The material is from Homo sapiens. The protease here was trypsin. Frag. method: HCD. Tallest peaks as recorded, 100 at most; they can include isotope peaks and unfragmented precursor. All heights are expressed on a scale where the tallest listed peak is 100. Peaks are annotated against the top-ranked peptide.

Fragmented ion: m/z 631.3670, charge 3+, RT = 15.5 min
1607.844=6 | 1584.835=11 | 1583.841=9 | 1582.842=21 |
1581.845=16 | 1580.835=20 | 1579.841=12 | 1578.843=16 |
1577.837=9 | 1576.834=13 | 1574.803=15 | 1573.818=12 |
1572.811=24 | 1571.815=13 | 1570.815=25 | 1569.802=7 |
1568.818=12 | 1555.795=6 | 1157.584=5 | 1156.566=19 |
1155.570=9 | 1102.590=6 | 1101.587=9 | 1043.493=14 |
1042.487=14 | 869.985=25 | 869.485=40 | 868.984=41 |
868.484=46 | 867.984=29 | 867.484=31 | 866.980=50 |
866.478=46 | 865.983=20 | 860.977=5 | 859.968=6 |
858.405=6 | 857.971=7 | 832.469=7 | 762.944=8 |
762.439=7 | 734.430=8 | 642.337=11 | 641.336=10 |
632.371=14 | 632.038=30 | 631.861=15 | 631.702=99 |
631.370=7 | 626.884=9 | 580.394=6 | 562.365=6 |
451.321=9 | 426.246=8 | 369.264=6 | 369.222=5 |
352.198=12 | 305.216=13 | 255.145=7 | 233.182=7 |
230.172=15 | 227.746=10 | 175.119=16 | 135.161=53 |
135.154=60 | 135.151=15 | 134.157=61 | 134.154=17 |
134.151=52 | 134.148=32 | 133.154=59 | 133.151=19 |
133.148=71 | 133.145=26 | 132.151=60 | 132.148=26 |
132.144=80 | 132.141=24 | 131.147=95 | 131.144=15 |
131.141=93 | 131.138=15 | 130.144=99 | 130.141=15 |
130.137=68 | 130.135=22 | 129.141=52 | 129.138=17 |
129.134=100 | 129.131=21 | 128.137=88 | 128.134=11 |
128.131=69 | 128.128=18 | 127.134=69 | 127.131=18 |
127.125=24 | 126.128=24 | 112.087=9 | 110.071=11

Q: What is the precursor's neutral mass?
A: 1891.079 Da. Working: subtract the proton mass 1.00728 from the m/z, then multiply by 3.

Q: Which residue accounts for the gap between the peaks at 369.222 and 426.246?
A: With a residue mass of 57.021, glycine (G) matches the gap of 57.024.

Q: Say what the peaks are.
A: 112.087 imm R-NH3 | 126.128 reporter | 127.125 reporter | 127.131 reporter | 127.134 reporter | 128.128 reporter | 128.131 reporter | 128.134 reporter | 128.137 reporter | 129.131 reporter | 129.134 reporter | 129.138 reporter | 129.141 reporter | 130.135 reporter | 130.137 reporter | 130.141 reporter | 130.144 reporter | 131.138 reporter | 131.141 reporter | 131.144 reporter | 131.147 reporter | 132.141 reporter | 132.144 reporter | 132.148 reporter | 132.151 reporter | 133.145 reporter | 133.148 reporter | 133.151 reporter | 133.154 reporter | 134.148 reporter | 134.151 reporter | 134.154 reporter | 134.157 reporter | 135.151 reporter | 135.154 reporter | 135.161 reporter | 175.119 y1 | 255.145 y2-NH3 | 305.216 intact tag | 352.198 y3-NH3 | 369.222 y3 | 369.264 b1 2+ | 426.246 y4 | 631.370 precursor 3+ | 641.336 y6 | 762.439 b9 2+ | 762.944 b9 2+ iso1 | 1042.487 y10 | 1043.493 y10 iso1 | 1155.570 y11

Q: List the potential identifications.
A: (+304.21)-K(+304.21)LGQSESQGPPR - high

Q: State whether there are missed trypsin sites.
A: Missed sites: 1, after K1.

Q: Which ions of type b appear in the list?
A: b1 and b9.